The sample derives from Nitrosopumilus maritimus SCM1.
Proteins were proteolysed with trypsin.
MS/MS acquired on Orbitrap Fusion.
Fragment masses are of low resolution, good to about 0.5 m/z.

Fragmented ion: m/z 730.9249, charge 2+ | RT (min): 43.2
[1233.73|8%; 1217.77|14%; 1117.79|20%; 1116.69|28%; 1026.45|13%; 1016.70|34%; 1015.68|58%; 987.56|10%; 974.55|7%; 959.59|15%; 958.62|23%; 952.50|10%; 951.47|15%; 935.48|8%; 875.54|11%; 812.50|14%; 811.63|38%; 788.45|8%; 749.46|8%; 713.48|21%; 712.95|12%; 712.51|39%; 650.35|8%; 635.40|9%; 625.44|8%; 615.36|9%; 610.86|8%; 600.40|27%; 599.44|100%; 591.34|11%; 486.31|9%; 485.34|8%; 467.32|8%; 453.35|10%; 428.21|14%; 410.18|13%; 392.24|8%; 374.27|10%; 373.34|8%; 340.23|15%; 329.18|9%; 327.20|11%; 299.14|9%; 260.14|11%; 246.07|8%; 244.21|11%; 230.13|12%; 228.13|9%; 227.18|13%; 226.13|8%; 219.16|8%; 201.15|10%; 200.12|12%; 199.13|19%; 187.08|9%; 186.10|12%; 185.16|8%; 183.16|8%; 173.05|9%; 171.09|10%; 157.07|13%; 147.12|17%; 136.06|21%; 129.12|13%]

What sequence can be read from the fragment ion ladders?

The neutral mass of the precursor (m/z 730.9249, 2+) is 1459.835 Da.

The y-ion series, read from the C-terminus, with a start of 19.018 (water plus a proton):
y1 147.12: +128.10 = K/Q
y2 260.14: +113.02 = L/I
y3 373.34: +113.20 = L/I
y5 599.44: +226.10 = a gap that fits E + P, or L/I + L/I (order open)
y6 712.51: +113.07 = L/I
y7 811.63: +99.12 = V
y8 958.62: +146.99 = F
y9 1015.68: +57.06 = G
y10 1116.69: +101.01 = T
y11 1217.77: +101.08 = T
Last y ion to MH+: 243.07 = a gap that fits D + K/Q, or E + N, or G + W, or R + S (order open)

b ladder (N-terminus first), start = proton (1.007):
b(n) 157.07: +156.06 = a gap that fits R, or G + V (order open)
b(n) 244.21: +87.14 = S
b(n) 650.35: +406.14 = a stretch that the mass alone does not identify
b(n) 749.46: +99.11 = V

These steps get as far as <gap 156.06>STTGFVL<gap 226.10>LL(K/Q), leaving the gaps open. Any L could be I.

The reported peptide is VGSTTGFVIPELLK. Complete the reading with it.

156.06 = VG (calculated 156.090)
226.10 = PE (calculated 226.095)
Total: 1459.829 Da calculated, 1459.835 Da from the precursor.

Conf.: 0.99
Matched peaks: 599.44 y5, 1015.68 y9, 712.51 y6, 811.63 y7, 1016.70 y9 M+1, 1116.69 y10, 600.40 y5 M+1, 958.62 y8, 1117.79 y10 M+1, 147.12 y1, 812.50 y7 M+1, 428.21 b5-H2O, 1217.77 y11, 157.07 b2, 129.12 a2 or y1-H2O, 327.20 b4-H2O, 260.14 y2, 244.21 b3, 749.46 b8, 373.34 y3, 650.35 b7, 226.13 b3-H2O